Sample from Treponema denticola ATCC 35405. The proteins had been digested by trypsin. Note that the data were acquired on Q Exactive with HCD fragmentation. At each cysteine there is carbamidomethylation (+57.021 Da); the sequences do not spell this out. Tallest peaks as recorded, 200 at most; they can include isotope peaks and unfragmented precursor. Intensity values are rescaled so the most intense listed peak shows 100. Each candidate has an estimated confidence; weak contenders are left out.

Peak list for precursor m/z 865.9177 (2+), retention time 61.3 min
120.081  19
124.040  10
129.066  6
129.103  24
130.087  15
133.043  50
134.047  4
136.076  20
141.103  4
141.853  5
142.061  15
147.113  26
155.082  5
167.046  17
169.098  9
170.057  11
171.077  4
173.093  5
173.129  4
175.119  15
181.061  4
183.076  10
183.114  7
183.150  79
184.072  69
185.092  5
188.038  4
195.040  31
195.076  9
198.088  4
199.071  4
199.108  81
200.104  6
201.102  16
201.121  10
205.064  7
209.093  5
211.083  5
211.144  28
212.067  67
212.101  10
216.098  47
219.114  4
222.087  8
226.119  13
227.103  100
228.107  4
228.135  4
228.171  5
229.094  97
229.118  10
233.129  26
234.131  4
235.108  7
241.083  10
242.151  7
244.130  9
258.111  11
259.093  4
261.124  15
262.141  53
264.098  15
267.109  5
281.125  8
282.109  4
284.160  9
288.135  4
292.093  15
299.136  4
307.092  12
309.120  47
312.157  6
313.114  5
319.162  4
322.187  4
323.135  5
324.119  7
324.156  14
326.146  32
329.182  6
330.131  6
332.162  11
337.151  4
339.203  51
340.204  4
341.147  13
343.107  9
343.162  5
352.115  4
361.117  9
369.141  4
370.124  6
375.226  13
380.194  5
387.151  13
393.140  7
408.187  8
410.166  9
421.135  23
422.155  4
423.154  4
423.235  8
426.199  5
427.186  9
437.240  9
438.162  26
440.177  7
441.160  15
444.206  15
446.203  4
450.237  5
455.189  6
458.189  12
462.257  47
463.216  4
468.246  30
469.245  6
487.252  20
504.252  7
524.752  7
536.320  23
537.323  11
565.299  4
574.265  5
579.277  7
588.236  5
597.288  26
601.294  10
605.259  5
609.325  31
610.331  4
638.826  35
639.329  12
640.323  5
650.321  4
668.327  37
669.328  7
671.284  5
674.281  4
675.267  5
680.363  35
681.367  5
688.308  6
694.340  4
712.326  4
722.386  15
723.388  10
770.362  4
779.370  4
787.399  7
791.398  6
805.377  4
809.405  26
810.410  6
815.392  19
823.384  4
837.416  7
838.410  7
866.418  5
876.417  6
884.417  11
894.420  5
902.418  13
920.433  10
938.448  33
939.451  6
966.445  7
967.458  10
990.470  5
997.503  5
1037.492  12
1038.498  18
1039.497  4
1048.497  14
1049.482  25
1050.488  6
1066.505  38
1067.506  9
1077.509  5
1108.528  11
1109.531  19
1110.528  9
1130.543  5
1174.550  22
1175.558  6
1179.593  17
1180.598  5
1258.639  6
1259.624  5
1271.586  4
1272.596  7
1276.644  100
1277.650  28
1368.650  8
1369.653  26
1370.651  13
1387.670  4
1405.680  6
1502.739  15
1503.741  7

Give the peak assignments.
120.08,immonium F
129.10,y(1)-18
130.09,y(1)-17
147.11,y(1)
211.08,b(2)-18
212.07,b(2)-17
229.09,b(2)
244.13,y(2)-18
262.14,y(2)
309.12,b(3)-17
323.14,internal NPE-18
324.16,internal PEP
326.15,b(3)
330.13,internal EEA
339.20,internal PIQ
340.20,internal PIQ+i
341.15,internal NPE
369.14,internal QEE-18
375.23,y(3)
387.15,internal QEE
437.24,internal PEPI
438.16,b(4)-17
455.19,b(4)
458.19,internal QEEA
462.26,y(4)
463.22,internal FSID
468.25,internal EPIQ
469.25,internal EPIQ+i
524.75,y(9)-18^2
565.30,internal PEPIQ
597.29,internal PIQEE
609.33,y(5)
610.33,y(5)+i
638.83,y(11)^2
639.33,y(11)^2+i
668.33,internal PIQEEA
669.33,internal PIQEEA+i
680.36,y(6)
681.37,y(6)+i
694.34,y(12)-18^2
791.40,y(7)-18
809.41,y(7)
810.41,y(7)+i
920.43,y(8)-18
938.45,y(8)
939.45,y(8)+i
1048.50,y(9)-18
1049.48,y(9)-17
1050.49,y(9)-17+i
1066.51,y(9)
1067.51,y(9)+i
1179.59,y(10)
1180.60,y(10)+i
1258.64,y(11)-18
1259.62,y(11)-17
1276.64,y(11)
1277.65,y(11)+i
1387.67,y(12)-18
1405.68,y(12)
1502.74,y(13)
1503.74,y(13)+i

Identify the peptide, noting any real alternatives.
NNPEPIQEEAFSIDK
Confidence: 99%

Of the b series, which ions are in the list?
b2, b3 and b4.

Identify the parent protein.
Adenylate/guanylate cyclase catalytic domain protein (TDE_0401, Q73QP2), residues 205 to 219.

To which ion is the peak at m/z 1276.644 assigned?
mz=1276.644; ion=y(11); description=the last 11 residues (PIQEEAFSIDK), charge 1+